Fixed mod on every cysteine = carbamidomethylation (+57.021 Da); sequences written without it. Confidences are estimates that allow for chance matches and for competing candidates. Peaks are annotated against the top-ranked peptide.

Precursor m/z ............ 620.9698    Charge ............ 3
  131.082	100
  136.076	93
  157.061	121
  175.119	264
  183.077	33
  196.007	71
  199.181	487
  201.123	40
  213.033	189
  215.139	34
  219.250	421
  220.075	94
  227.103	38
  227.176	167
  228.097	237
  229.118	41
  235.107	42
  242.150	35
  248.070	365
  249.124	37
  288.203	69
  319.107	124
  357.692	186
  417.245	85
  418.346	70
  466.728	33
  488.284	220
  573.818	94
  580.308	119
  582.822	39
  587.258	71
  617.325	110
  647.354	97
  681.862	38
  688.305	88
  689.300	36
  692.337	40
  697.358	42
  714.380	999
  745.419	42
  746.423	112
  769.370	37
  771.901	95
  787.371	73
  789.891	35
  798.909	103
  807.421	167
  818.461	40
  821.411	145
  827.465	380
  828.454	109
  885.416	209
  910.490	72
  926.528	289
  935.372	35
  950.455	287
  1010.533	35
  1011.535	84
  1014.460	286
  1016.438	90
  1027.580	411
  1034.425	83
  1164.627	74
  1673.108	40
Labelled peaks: 175.119 -> y1; 417.245 -> y3; 488.284 -> y4; 617.325 -> y5; 714.380 -> y6; 357.692 -> y6²⁺; 827.465 -> y7; 926.528 -> y8; 1027.580 -> y9; 1164.627 -> y10; 582.822 -> y10²⁺; 771.901 -> y13²⁺; 807.421 -> y14²⁺; 248.070 -> b2; 319.107 -> b3; 935.372 -> b8; 1034.425 -> b9; 697.358 -> y6-NH3; 573.818 -> y10-H2O²⁺; 681.862 -> y12-NH3²⁺; 798.909 -> y14-NH3²⁺; 1016.438 -> b9-H2O; 220.075 -> a2; 201.123 -> int(TV); 227.103 -> int(PE); 235.107 -> int(AY); 136.076 -> imm. Y
Ranking:
1. SCAYTNHTVLPEALER: 0.99
PTMs: only the fixed ones | Molecular formula: C79H125N23O27S | Matched intensity: 52% | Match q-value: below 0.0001 | Source protein: Glycogen phosphorylase (Glyp, Q9XTL9) | Residues: 372-387 | Precursor neutral mass: 1859.888 Da

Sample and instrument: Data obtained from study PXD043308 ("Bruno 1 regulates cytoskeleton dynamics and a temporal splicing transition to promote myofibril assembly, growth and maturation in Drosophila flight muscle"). Sample source (organism): Drosophila melanogaster. Conditions of this sample: material: flight muscle. Protein cleavage by trypsin. Tandem mass spectra were obtained on Q Exactive HF by means of HCD fragmentation.